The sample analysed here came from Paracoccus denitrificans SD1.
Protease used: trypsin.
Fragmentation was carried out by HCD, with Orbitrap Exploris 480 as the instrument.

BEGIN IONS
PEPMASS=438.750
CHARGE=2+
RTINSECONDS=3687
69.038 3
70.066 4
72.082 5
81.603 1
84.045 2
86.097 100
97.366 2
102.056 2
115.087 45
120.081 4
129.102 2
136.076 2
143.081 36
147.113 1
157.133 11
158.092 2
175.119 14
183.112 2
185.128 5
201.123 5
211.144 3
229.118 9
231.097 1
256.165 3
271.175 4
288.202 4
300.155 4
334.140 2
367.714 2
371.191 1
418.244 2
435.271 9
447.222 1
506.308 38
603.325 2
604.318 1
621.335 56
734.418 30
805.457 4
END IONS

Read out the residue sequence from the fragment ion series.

The precursor at m/z 438.750, charge 2+, has a neutral mass of 875.485 Da.

From a start of water plus a proton (19.018), the y ions read from the C-terminal end:
y1 175.119: +156.101 = R
y2 288.202: +113.083 = L/I
y3 435.271: +147.069 = F
y4 506.308: +71.037 = A
y5 621.335: +115.027 = D
y6 734.418: +113.083 = L/I
y7 805.457: +71.039 = A
Final y -> MH+: 71.04 = A

b ladder from the N-terminus, baseline proton = 1.007:
b2 143.081: +142.074 = a gap consistent with A + A
b3 256.165: +113.084 = L/I
b4 371.191: +115.026 = D

Result: AALDAFLR, 875.487 Da (calculated). Caveat: nothing in these steps tells L from I.

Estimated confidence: firm
Peak identities: 86.097 is L/I immonium | 115.087 is a2 | 120.081 is F immonium | 143.081 is b2 | 157.133 is int AL-CO | 158.092 is y1-NH3 | 175.119 is y1 | 185.128 is int AL | 201.123 is int LD-CO | 229.118 is int LD | 256.165 is b3 | 271.175 is y2-NH3 | 288.202 is y2 | 300.155 is int ALD | 334.140 is int DAF | 367.714 is y6^2+ | 371.191 is b4 | 418.244 is y3-NH3 | 435.271 is y3 | 447.222 is int LDAF | 506.308 is y4 | 603.325 is y5-H2O | 621.335 is y5 | 734.418 is y6 | 805.457 is y7